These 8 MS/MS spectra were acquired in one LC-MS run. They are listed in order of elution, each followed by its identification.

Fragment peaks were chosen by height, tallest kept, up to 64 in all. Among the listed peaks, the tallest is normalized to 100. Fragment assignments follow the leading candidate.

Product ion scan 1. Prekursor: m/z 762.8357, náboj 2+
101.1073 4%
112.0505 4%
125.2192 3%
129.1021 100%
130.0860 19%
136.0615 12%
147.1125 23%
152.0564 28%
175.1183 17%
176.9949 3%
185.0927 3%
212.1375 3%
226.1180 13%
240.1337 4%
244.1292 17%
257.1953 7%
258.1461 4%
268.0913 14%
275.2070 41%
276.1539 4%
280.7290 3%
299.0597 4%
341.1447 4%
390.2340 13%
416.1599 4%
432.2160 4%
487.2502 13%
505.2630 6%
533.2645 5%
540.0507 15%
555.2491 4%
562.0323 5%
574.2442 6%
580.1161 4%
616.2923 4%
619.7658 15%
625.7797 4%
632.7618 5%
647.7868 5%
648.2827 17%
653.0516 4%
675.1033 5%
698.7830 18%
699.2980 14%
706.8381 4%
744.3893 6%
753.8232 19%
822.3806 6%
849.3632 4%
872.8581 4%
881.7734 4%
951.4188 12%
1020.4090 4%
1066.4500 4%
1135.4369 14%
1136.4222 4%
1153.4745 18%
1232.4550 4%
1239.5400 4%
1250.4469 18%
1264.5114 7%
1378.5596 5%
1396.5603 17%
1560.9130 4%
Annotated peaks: 147.11 (y1), 275.21 (y2), 390.23 (y3), 505.26 (y4), 822.38 (y7), 951.42 (y8), 1066.45 (y9), 1153.47 (y10), 1396.56 (y12), 698.78 (y12²⁺), 244.13 (b2), 574.24 (b5), 1020.41 (b9), 1135.44 (b10), 1250.45 (b11), 1378.56 (b12), 129.10 (y1-H2O), 130.09 (y1-NH3), 257.20 (y2-H2O), 487.25 (y4-H2O), 616.29 (y5-H2O), 1264.51 (y11-NH3), 632.76 (y11-NH3²⁺), 226.12 (b2-H2O), 1232.46 (b11-H2O), 101.11 (a1), 753.82 (precursor-H2O²⁺)
Top candidate: KDQSDETSEDDKK (0.99)
Chemical formula: C59H97N17O30

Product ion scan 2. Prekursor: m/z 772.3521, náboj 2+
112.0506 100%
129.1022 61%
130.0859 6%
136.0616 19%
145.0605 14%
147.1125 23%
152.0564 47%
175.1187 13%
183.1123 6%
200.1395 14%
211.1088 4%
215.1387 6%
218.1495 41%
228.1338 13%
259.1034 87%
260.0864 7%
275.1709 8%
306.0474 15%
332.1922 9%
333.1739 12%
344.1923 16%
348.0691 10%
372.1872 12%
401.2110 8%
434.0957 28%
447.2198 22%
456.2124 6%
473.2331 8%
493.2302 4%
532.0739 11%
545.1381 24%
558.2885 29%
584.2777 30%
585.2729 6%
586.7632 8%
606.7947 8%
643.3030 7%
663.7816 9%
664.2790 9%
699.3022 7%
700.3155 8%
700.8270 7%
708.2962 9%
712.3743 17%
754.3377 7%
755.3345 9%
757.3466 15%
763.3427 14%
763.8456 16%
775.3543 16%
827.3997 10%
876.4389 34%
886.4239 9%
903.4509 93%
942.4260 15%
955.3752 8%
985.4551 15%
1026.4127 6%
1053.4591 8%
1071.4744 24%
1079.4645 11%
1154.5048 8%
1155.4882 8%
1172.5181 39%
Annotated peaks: 147.11 (y1), 218.15 (y2), 333.17 (y3), 447.22 (y4), 584.28 (y5), 712.37 (y6), 827.40 (y7), 942.43 (y8), 1071.47 (y9), 1172.52 (y10), 586.76 (y10²⁺), 643.30 (y11²⁺), 145.06 (b2), 259.10 (b3), 372.19 (b4), 473.23 (b5), 663.78 (b12²⁺), 699.30 (b13²⁺), 129.10 (y1-H2O), 130.09 (y1-NH3), 200.14 (y2-H2O), 1053.46 (y9-H2O), 1154.50 (y10-H2O), 1155.49 (y10-NH3), 456.21 (b5-NH3), 1079.46 (b10-H2O), 344.19 (a4), 763.34 (precursor-H2O²⁺), 763.85 (precursor-NH3²⁺), 215.14 (int LT), 228.13 (int NL), 664.28 (b12²⁺ iso1)
Top candidate: SGNLTEDDKHNN(deam)AK (0.85); alternatively SGNLTEDDKHN(deam)NAK (0.10)
Same sequence; the site is what is uncertain.
Chemical formula: C61H98N20O27

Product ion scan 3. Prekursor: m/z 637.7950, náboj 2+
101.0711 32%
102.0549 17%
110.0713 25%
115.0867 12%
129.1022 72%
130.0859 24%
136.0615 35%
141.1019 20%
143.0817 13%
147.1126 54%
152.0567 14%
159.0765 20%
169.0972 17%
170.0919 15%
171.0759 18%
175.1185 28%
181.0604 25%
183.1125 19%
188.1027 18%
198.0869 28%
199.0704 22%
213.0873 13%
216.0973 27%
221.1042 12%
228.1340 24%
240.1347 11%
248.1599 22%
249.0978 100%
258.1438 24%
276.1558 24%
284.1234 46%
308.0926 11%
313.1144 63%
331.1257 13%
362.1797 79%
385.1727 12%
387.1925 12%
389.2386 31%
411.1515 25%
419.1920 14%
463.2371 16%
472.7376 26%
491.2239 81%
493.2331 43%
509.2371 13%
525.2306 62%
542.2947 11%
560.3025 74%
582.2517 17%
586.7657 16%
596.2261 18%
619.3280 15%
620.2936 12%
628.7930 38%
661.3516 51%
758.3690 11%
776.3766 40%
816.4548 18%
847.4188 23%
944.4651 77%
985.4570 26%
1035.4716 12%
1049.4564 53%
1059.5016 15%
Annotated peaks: 147.11 (y1), 248.16 (y2), 560.30 (y5), 661.35 (y6), 776.38 (y7), 847.42 (y8), 944.47 (y9), 472.74 (y9²⁺), 1059.50 (y10), 216.10 (b2), 331.13 (b3), 129.10 (y1-H2O), 130.09 (y1-NH3), 542.29 (y5-H2O), 758.37 (y7-H2O), 198.09 (b2-H2O), 199.07 (b2-NH3), 313.11 (b3-H2O), 411.15 (b4-NH3), 596.23 (b6-H2O), 101.07 (a1), 188.10 (a2), 628.79 (precursor-H2O²⁺), 284.12 (int DPA), 385.17 (int PADT)
Top candidate: QSDPADTPTNTK (0.99)
Chemical formula: C51H83N15O23

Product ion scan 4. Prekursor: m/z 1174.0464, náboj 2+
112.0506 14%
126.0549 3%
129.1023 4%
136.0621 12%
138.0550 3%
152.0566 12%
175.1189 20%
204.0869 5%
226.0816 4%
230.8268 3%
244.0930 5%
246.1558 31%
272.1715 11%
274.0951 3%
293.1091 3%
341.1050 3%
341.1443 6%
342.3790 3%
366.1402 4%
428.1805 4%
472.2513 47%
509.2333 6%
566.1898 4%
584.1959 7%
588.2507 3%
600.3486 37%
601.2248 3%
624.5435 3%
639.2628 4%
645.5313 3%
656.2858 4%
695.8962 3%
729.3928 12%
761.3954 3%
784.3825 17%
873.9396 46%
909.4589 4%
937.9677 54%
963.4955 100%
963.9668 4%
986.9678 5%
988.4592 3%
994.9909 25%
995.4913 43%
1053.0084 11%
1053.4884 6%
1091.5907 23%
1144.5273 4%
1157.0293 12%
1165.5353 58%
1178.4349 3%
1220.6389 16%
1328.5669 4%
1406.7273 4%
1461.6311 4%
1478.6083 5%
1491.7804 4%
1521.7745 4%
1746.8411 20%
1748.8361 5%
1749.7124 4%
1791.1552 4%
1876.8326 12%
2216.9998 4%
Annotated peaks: 175.12 (y1), 246.16 (y2), 472.25 (y4), 600.35 (y5), 729.39 (y6), 963.50 (y8), 1091.59 (y9), 1220.64 (y10), 1406.73 (y12), 873.94 (y15²⁺), 909.46 (y16²⁺), 937.97 (y17²⁺), 994.99 (y18²⁺), 244.09 (b2), 601.22 (b6), 986.97 (b18²⁺), 226.08 (b2-H2O), 341.11 (b3-H2O), 584.20 (b6-NH3), 1165.54 (precursor-NH3²⁺), 341.14 (int PEN), 428.18 (int PENS), 656.29 (int PENSVE), 995.49 (y18²⁺ iso1)
Top candidate: NEDNGAPENSVEKPHEKPEAR (0.99)
Chemical formula: C96H151N31O38

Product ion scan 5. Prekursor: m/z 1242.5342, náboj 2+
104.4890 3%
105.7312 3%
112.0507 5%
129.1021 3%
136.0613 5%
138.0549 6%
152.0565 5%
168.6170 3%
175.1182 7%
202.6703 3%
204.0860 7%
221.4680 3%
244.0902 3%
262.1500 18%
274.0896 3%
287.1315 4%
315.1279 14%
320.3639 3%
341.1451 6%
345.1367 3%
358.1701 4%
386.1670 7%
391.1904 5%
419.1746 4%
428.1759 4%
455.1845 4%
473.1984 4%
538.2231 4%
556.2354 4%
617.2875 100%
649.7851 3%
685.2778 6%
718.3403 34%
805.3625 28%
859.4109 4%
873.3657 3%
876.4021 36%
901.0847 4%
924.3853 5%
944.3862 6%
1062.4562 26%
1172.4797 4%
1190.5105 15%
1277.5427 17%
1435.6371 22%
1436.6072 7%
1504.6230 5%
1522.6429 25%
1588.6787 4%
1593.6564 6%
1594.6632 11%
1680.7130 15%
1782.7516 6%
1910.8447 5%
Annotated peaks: 175.12 (y1), 262.15 (y2), 391.19 (y3), 617.29 (y5), 718.34 (y6), 805.36 (y7), 876.40 (y8), 1062.46 (y10), 1190.51 (y11), 1277.54 (y12), 1435.64 (y14), 1522.64 (y15), 1680.71 (y17), 1910.84 (y19), 315.13 (b4), 386.17 (b5), 473.20 (b6), 1504.62 (y15-H2O), 455.18 (b6-H2O), 556.24 (b7-H2O), 685.28 (b8-H2O), 873.37 (b10-H2O), 944.39 (b11-H2O), 287.13 (a4), 358.17 (a5), 244.09 (int ADG), 345.14 (int GEAS), 419.17 (int STET)
Top candidate: AADGASTETSASGTSQGEASTPEESR (0.99)
Chemical formula: C95H154N30O48

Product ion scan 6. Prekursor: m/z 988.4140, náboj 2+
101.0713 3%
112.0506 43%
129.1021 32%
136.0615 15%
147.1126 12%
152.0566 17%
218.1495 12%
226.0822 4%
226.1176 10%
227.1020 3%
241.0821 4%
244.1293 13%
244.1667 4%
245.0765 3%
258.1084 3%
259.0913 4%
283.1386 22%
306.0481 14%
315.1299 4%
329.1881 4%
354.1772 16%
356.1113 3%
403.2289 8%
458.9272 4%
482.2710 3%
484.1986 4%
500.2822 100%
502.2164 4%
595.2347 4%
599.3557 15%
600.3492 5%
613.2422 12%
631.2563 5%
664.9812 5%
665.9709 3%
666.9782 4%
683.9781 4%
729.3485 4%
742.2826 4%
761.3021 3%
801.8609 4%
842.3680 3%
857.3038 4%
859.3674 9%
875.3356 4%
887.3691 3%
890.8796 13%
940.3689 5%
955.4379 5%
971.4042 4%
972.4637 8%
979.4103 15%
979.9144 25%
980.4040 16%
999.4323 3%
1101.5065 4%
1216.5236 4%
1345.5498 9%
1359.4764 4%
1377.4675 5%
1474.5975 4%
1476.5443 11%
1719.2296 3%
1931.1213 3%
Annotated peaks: 147.11 (y1), 218.15 (y2), 403.23 (y4), 500.28 (y5), 599.36 (y6), 972.46 (y9), 1101.51 (y10), 1216.52 (y11), 1474.60 (y13), 801.86 (y14²⁺), 859.37 (y15²⁺), 259.09 (b2), 502.22 (b4), 631.26 (b5), 875.34 (b7), 1377.47 (b11), 1476.54 (b12), 129.10 (y1-H2O), 329.19 (y3-NH3), 955.44 (y9-NH3), 241.08 (b2-H2O), 356.11 (b3-H2O), 484.20 (b4-H2O), 613.24 (b5-H2O), 742.28 (b6-H2O), 857.30 (b7-H2O), 1359.48 (b11-H2O), 979.41 (precursor-H2O²⁺), 979.91 (precursor-NH3²⁺), 244.13 (int DK), 245.08 (int ED), 283.14 (int PGQ), 354.18 (int PGQA), 101.07 (Q immonium)
Top candidate: EEDKEEDEEEDVPGQAK (0.99)
Chemical formula: C79H122N20O39

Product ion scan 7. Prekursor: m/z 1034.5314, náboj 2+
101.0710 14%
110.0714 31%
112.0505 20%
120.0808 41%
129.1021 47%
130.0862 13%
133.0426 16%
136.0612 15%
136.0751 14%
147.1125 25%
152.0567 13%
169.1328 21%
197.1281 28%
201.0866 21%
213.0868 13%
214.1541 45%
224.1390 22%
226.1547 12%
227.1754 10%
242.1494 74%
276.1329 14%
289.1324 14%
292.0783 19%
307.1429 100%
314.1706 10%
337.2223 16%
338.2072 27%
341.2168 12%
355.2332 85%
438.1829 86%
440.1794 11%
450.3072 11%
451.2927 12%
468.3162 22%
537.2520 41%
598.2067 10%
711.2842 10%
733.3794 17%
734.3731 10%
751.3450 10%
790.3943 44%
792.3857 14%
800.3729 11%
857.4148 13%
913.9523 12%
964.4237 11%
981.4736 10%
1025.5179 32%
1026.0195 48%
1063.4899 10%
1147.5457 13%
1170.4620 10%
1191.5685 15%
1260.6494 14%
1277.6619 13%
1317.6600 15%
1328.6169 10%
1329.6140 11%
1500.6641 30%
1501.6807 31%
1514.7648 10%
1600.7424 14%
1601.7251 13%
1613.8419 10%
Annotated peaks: 147.11 (y1), 307.14 (y2), 438.18 (y3), 537.25 (y4), 733.38 (y6), 790.39 (y7), 1191.57 (y10), 1328.62 (y11), 1500.66 (y13), 800.37 (y14²⁺), 242.15 (b2), 355.23 (b3), 468.32 (b4), 1277.66 (b11), 129.10 (y1-H2O), 130.09 (y1-NH3), 289.13 (y2-H2O), 224.14 (b2-H2O), 337.22 (b3-H2O), 338.21 (b3-NH3), 450.31 (b4-H2O), 451.29 (b4-NH3), 1147.55 (b10-NH3), 1260.65 (b11-NH3), 1317.66 (b12-NH3), 101.07 (a1), 214.15 (a2), 1025.52 (precursor-NH3²⁺), 169.13 (int PV-CO), 197.13 (int PV), 227.18 (int LI), 292.08 (int MC(cam)), 110.07 (H immonium), 133.04 (C(cam) immonium), 1026.02 (precursor-NH3²⁺ iso1), 1329.61 (y11 iso1)
Top candidate: QLILVGDHC(cam)QLGPVVMC(cam)K isolated at M+1 (0.90)
Chemical formula: C89H151N25O25S3

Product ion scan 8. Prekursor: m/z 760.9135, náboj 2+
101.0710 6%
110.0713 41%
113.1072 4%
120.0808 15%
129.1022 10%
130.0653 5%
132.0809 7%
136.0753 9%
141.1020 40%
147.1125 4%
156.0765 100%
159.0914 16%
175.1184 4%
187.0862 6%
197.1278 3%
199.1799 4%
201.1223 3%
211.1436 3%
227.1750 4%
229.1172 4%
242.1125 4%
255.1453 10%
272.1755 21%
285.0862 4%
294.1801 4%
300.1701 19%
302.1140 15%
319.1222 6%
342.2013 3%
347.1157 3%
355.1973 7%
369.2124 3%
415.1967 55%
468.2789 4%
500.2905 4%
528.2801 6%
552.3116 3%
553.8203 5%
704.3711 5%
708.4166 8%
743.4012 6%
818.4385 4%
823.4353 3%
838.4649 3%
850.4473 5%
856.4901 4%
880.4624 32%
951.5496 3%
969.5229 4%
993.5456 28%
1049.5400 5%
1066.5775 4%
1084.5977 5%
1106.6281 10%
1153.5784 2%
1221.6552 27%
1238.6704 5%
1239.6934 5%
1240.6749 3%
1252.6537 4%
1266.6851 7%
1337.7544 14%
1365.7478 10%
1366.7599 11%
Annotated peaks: 156.08 (y1), 255.15 (y2), 552.31 (y5), 708.42 (y6), 823.44 (y7), 880.46 (y8), 993.55 (y9), 1106.63 (y10), 553.82 (y10²⁺), 1221.66 (y11), 704.37 (y12²⁺), 300.17 (b2), 415.20 (b3), 528.28 (b4), 969.52 (b8), 1266.69 (b11), 1365.75 (b12), 1049.54 (b9-NH3), 272.18 (a2), 1337.75 (a12), 199.18 (int IL-CO), 201.12 (int SL), 227.18 (int IL), 229.12 (int DI), 302.11 (int WD), 342.20 (int DIL), 110.07 (H immonium), 159.09 (W immonium), 1366.76 (b12 iso1)
Top candidate: IWDILGDRPSLVH (0.99)
Chemical formula: C70H109N19O19

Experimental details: Origin (species): Homo sapiens. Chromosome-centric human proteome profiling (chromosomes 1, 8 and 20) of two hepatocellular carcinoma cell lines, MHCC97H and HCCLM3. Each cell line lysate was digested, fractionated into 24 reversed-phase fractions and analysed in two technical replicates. The sample: run type: fraction series; strain: HCCLM3; material: cells; health: hepatocellular carcinoma; method: Q Exactive, data-dependent LC-MS/MS. Ions fragmented via HCD.